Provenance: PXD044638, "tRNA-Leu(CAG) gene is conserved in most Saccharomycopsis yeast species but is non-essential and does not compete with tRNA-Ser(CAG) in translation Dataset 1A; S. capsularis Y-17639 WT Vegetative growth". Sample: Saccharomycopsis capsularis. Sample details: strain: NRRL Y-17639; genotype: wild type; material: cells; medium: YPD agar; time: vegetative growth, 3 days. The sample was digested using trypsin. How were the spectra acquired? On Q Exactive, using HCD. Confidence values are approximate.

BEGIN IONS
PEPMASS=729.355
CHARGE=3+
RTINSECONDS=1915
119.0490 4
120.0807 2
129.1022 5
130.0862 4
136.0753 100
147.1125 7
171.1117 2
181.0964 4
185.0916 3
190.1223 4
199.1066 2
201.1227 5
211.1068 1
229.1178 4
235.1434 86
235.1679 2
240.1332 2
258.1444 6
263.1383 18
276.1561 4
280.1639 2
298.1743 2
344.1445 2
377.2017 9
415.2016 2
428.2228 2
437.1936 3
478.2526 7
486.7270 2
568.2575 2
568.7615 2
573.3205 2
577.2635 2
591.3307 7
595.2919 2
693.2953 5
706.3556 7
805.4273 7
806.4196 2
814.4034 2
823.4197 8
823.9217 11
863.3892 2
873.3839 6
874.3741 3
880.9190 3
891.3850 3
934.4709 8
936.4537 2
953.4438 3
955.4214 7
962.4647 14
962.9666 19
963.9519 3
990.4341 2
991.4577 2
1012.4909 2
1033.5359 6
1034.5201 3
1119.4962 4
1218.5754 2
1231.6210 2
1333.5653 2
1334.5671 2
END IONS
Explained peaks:
  147.1125 y1+
  276.1561 y2+
  377.2017 y3+
  478.2526 y4+
  591.3307 y5+
  706.3556 y6+
  805.4273 y7+
  934.4709 y8+
  1033.5359 y9+
  823.4197 y15++
  962.4647 y17++
  263.1383 b2+
  955.4214 b8+
  577.2635 b10++
  129.1022 y1-H2O+
  130.0862 y1-NH3+
  258.1444 y2-H2O+
  573.3205 y5-H2O+
  568.2575 b10-H2O++
  235.1434 a2+
  171.1117 int. PT-CO
  181.0964 int. PT-H2O
  199.1066 int. PT
  201.1227 int. TV
  211.1068 int. VE-H2O
  229.1178 int. VE
  280.1639 int. PTV-H2O
  298.1743 int. PTV
  344.1445 int. EVD
  415.2016 int. SRGN
  136.0753 Imm-Y
  568.7615 b10-H2O++ iso1
  823.9217 y15++ iso1
  962.9666 y17++ iso1
Proposed sequence: YVYDSRGNPTVEVDLTTEK
P(correct): 99%
Next best: n/a
PTMs: none | Chemical formula: C95H148N24O35 | Theoretical neutral mass: 2185.0539 Da | Share of listed intensity explained: 83% | Bonds covered: 12 of 18 | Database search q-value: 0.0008 | Neutral mass: 2185.043 Da